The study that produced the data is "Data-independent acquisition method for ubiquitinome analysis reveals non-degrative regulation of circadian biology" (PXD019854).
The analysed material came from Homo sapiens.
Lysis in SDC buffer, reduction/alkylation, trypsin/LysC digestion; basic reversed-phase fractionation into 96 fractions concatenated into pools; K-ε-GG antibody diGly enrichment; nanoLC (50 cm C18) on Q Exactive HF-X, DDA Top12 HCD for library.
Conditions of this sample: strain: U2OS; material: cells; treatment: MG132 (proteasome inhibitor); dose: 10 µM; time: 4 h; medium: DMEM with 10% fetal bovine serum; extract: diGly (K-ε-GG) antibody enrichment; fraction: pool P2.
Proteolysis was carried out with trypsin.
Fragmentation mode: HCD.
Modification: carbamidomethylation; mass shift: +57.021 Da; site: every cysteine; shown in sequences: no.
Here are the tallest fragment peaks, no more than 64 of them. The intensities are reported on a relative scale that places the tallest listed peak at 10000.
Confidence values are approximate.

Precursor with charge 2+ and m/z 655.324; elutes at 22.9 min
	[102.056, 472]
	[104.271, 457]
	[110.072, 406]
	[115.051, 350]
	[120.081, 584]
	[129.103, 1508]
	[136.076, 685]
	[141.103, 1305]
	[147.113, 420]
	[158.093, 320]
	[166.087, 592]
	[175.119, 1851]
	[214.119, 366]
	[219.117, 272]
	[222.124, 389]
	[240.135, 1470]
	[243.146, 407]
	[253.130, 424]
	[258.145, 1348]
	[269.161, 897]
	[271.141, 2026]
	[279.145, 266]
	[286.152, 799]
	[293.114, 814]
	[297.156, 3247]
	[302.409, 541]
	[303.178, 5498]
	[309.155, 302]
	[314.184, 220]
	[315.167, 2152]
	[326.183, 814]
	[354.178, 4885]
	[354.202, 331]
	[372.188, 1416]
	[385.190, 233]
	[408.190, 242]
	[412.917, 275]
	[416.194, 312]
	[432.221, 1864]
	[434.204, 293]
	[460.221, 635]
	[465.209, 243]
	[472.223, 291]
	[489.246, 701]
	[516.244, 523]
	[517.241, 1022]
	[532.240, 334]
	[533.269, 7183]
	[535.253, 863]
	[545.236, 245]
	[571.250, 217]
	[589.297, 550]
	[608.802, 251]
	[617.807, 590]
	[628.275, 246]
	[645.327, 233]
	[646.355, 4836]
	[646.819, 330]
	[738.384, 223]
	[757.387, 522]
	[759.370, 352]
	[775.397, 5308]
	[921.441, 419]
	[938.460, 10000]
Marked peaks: y1 +R (175.119), y2 +Q (303.178), y3 +E (432.221), y4 +T (533.269), y5 +I (646.355), y6 +E (775.397), y7 +Y (938.460), b2 +EK[GG] (372.188), b3 +Y (535.253), y1-NH3 (158.093), y2-NH3 (286.152), y4-NH3 (516.244), y5-NH3++ (315.167), y6-H2O (757.387), y7-NH3 (921.441), b2-H2O (354.178), b3-H2O (517.241), b5-H2O (759.370), a1 (102.056), int YE (293.114), imm Y (136.076)
Match: EK[GG]YEITEQR (confidence 99%)
Chemical formula: C55H88N16O21 | Calculated monoisotopic mass: 1308.6310 Da | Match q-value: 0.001 | Protein: Large ribosomal subunit protein eL6 (RPL6, Q02878) | Residues: 238-246 | Protein's organism: Homo sapiens | Measured neutral mass: 1308.633 Da